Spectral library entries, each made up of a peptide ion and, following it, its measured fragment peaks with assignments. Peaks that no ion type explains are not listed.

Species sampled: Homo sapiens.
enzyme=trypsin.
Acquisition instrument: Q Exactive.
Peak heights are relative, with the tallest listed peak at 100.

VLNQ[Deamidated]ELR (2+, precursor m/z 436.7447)
175.119 | 2 <y1+>
185.165 | 7 <a2+>
213.160 | 2 <b2+>
244.093 | 1 <int NQ[Deamidated]>
288.202 | 5 <y2+>
373.135 | 2 <int NQ[Deamidated]E>
417.244 | 4 <y3+>
528.279 | 1 <y4-H2O+>
546.289 | 9 <y4+>
643.304 | 19 <y5-NH3+>
660.331 | 100 <y5+>
756.390 | 6 <y6-NH3+>
773.414 | 45 <y6+>
Estimated probability: 0.99